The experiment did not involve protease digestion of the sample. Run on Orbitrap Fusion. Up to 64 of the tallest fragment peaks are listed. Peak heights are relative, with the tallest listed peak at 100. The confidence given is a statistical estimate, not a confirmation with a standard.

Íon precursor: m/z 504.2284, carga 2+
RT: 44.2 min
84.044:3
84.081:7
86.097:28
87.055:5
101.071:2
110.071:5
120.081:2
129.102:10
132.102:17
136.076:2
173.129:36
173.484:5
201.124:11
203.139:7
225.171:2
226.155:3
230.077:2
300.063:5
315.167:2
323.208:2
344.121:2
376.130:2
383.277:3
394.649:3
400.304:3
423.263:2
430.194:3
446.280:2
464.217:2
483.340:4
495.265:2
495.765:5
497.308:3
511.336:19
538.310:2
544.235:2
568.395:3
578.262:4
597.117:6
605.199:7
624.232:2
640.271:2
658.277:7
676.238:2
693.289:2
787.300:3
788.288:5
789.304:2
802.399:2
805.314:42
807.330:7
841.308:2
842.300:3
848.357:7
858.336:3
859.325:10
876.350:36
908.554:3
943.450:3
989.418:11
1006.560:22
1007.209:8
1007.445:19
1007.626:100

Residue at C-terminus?
Leucine or isoleucine, written L/I.

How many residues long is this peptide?
10 amino acid residues.

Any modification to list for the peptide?
Yes. What should be reported: oxidation on M8.

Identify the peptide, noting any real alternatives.
SLNDGGNM(+15.99)AL
Probability correct: 0.99

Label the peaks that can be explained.
imm(L/I) (86.097); imm(N) (87.055); y1 (132.102); a2 (173.129); b2 (201.124); y2 (203.139); int(ND) (230.077); b3 (315.167); int(NDGG) (344.121); int(GGNM(+15.99)) (376.130); b4 (430.194); y4 (464.217); b6 (544.235); y6 (578.262); b7-H2O (640.271); b7 (658.277); y7 (693.289); b8-H2O (787.300); b8-NH3 (788.288); b8 (805.314); y8 (807.330); a9 (848.357); b9-H2O (858.336); b9-NH3 (859.325); b9 (876.350); parent (1007.445)

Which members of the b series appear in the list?
b2, b3, b4, b6, b7, b8 and b9.